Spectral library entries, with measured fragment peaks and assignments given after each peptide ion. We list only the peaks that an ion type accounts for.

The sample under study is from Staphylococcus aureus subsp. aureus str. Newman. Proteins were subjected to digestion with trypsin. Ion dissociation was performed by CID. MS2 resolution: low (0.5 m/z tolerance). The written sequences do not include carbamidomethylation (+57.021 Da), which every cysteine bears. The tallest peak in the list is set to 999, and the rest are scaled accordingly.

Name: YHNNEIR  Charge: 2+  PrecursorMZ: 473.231
[
273.15 : 59 "a2"
284.09 : 157 "b2-NH3"
288.19 : 425 "y2"
301.16 : 843 "b2"
391.83 : 526 "y6^2"
415.29 : 137 "b3"
464.42 : 767 "p-H2O^2"
531.27 : 90 "y4"
645.32 : 999 "y5"
646.37 : 338 "y5+i"
658.30 : 315 "b5"
659.31 : 82 "b5+i"
]
Assignment confidence: fairly confident, 95%

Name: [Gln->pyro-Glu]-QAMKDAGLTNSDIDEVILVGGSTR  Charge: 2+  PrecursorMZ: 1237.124
[
477.21 : 487 "y5"
557.26 : 356 "b5"
576.42 : 358 "y6"
608.37 : 322 "b12^2"
689.37 : 671 "y7"
802.60 : 460 "y8"
803.56 : 172 "y8+i"
881.56 : 152 "b9-H2O"
1013.69 : 190 "b10 or y10-NH3"
1030.65 : 999 "y10"
1031.68 : 251 "y10+i"
1080.99 : 256 "y21^2"
1145.69 : 627 "y11"
1146.76 : 295 "y11+i"
1215.65 : 862 "b12"
1216.67 : 269 "b12+i"
1258.78 : 884 "y12"
1259.83 : 237 "y12+i"
1373.64 : 398 "y13"
1374.78 : 304 "y13+i"
1443.73 : 385 "b14"
1444.78 : 302 "b14+i"
1460.94 : 556 "y14"
1461.75 : 270 "y14+i"
1574.95 : 583 "y15"
1575.91 : 388 "y15+i"
1654.82 : 186 "b16-NH3"
1671.80 : 245 "b16"
1675.99 : 793 "y16"
1676.96 : 682 "y16+i"
1784.74 : 340 "b17"
1785.88 : 208 "b17+i"
1846.02 : 339 "y18"
1847.14 : 287 "y18+i"
1879.86 : 164 "b18-H2O"
1917.06 : 461 "y19"
1918.03 : 473 "y19+i"
1979.15 : 148 "b19-H2O"
1979.97 : 167 "b19-H2O+i"
1996.84 : 342 "b19"
1997.92 : 205 "b19+i"
]
Assignment confidence: fairly confident, 90%

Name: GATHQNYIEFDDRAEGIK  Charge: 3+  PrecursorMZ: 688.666
[
317.17 : 131 "y3"
337.19 : 78 "y6^2"
367.15 : 76 "b4"
394.74 : 380 "y7^2"
495.28 : 67 "b5"
525.95 : 221 "y9^2"
590.36 : 105 "y10^2"
609.39 : 59 "b6"
612.43 : 999 "y15^3"
640.23 : 263 "b17^3 or y16-H2O^3"
646.07 : 696 "y16^3"
646.78 : 106 "y11^2"
669.98 : 130 "y17^3"
774.62 : 62 "b13^2"
785.58 : 393 "y13^2"
810.25 : 61 "b14^2"
849.60 : 542 "y14^2"
857.44 : 58 "a8"
865.63 : 100 "b15-H2O^2"
874.65 : 338 "b15^2"
885.54 : 85 "b8"
902.94 : 272 "b16^2"
903.57 : 109 "y8"
918.23 : 399 "y15^2"
959.66 : 670 "b17^2"
968.42 : 55 "y16^2"
1014.54 : 124 "b9"
1050.50 : 72 "y9"
1276.61 : 113 "b11"
]
Assignment confidence: confident, 99%

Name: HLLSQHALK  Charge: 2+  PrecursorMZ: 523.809
[
223.14 : 167 "a2"
251.16 : 356 "b2"
260.19 : 25 "y2"
331.23 : 29 "y3"
346.19 : 151 "b3-H2O"
358.73 : 89 "b6^2"
364.31 : 43 "b3"
394.20 : 267 "b7^2"
450.72 : 176 "b8^2"
455.21 : 90 "y8^2"
468.34 : 36 "y4"
514.85 : 491 "p-H2O^2"
596.37 : 28 "y5"
683.43 : 227 "y6"
684.58 : 29 "y6+i"
716.42 : 54 "b6"
778.53 : 50 "y7-H2O"
787.45 : 86 "b7"
788.48 : 18 "b7+i"
796.52 : 999 "y7"
797.59 : 130 "y7+i"
900.56 : 105 "b8"
901.58 : 14 "b8+i"
909.57 : 190 "y8"
910.65 : 34 "y8+i"
]
Assignment confidence: confident, 99%

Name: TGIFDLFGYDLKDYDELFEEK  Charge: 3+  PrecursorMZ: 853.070
[
401.25 : 58 "b4-H2O"
715.12 : 75 "y11^2"
776.51 : 97 "b7-H2O or y6-H2O"
794.56 : 129 "y6 or b7"
800.77 : 82 "y19^3"
833.49 : 68 "b8-H2O"
882.57 : 139 "y14^2 or b15^2"
956.12 : 298 "y15^2"
1012.79 : 229 "y16^2"
1070.20 : 399 "y17^2"
1072.47 : 61 "y8"
1129.65 : 94 "b10"
1143.78 : 999 "y18^2"
1187.61 : 50 "y9"
1228.87 : 62 "y20^2"
]
Assignment confidence: confident, 99%

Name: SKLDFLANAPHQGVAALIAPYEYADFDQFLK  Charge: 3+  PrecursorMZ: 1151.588
[
704.42 : 50 "b6"
768.43 : 53 "y12^2"
797.58 : 34 "y6"
803.98 : 42 "y13^2"
810.96 : 135 "b16^2"
858.88 : 99 "b17-H2O^2 or b17-NH3^2"
867.73 : 371 "b17^2"
924.30 : 504 "b18^2"
959.73 : 999 "b19^2"
983.68 : 32 "y8"
1057.31 : 460 "y19-H2O^2"
1089.68 : 40 "b21^2"
1247.45 : 126 "y22^2"
1402.31 : 40 "b26^2"
1459.81 : 34 "b27^2"
1535.81 : 999 "y12"
1536.89 : 368 "y12+i"
1606.82 : 460 "y13"
1607.89 : 259 "y13+i"
1719.87 : 105 "y14"
1721.01 : 57 "y14+i"
1847.11 : 48 "b18"
1918.19 : 80 "b19"
]
Assignment confidence: confident, 99%